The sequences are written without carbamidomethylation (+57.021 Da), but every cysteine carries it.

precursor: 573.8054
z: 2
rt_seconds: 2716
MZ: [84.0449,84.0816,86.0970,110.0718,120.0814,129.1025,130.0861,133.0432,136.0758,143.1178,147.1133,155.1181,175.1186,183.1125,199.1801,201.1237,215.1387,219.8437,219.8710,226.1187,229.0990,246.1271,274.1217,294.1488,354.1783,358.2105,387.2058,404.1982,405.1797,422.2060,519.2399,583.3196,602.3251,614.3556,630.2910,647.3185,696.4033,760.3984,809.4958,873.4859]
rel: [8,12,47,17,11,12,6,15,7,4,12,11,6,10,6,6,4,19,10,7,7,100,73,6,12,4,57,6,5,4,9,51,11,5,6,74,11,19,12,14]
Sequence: CLLLPQQM[Oxidation]K - almost certain, 99%
Mods: oxidation on M8
Molecular formula: C49H87N13O14S2
Monoisotopic mass: 1145.5937 Da
Error: +2.2 ppm
Matched intensity: 78%
Observed mass: 1145.596 Da
Residues the ladder does not order: C1-L2, P5-Q6
Fragment matches: imm(Q-17) 84.0449, imm(K-17) 84.0816, imm(L/I) 86.0970, y1-18 129.1025, y1-17 130.0861, a1 133.0432, y1 147.1133, int. PQ 226.1187, a2 246.1271, b2 274.1217, y2 294.1488, int. PQQ 354.1783, y3-64 358.2105, b3 387.2058, y3-18 404.1982, y3-17 405.1797, y3 422.2060, y5-64 583.3196, y5-17 630.2910, y5 647.3185, y6-64 696.4033, y6 760.3984, y7 873.4859

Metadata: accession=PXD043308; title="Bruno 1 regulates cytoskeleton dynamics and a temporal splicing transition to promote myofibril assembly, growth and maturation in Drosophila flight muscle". The sample comes from Drosophila melanogaster. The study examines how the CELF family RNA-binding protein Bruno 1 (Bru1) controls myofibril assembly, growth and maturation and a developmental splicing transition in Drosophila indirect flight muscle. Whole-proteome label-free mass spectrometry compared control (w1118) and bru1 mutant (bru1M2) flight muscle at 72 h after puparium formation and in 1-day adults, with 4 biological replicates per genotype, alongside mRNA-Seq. Experimental condition: material: flight muscle. Digest: trypsin. The spectra come from Q Exactive HF, and fragmentation was by HCD.